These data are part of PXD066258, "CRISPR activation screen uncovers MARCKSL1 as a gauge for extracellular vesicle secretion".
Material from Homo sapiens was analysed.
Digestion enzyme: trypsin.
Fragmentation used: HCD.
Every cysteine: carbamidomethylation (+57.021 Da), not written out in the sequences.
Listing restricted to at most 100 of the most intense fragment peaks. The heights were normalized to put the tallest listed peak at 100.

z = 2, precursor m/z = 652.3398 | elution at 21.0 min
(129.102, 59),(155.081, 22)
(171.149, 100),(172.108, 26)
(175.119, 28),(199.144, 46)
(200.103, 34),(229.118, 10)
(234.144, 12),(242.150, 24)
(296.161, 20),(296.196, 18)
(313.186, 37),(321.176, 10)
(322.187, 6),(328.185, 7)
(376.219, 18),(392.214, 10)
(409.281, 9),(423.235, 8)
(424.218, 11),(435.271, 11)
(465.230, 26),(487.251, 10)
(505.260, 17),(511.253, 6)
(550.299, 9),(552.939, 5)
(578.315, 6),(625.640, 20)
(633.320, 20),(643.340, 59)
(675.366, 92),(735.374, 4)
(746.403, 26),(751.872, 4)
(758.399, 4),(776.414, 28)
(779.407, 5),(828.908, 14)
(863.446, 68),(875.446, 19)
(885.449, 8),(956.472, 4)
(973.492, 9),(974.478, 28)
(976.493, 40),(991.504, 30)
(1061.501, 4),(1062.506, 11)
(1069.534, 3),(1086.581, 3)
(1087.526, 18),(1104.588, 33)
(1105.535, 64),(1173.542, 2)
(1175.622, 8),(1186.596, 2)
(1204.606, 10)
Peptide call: QALQSTPLGSSSK (99%)
PTMs: none; Calculated mass: 1302.6779 Da; Intensity explained: 52%; Source protein: Protein transport protein Sec16A (SEC16A, O15027); Taxon: Homo sapiens; Measured neutral mass: 1302.665 Da
Explained peaks:
ion	m/z
y2	234.144
y3	321.176
y5	465.230
y6	578.315
y7	675.366
y8	776.414
y9	863.446
y10	991.504
y11	1104.588
y12	1175.622
b2	200.103
b3	313.186
y1-H2O	129.102
y8-H2O	758.399
y10-H2O	973.492
y10-NH3	974.478
y10-H2O(2+)	487.251
y11-H2O	1086.581
b3-NH3	296.161
b4-H2O	423.235
b4-NH3	424.218
b5-NH3	511.253
a2	172.108
precursor-H2O(2+)	643.340
int LQ	242.150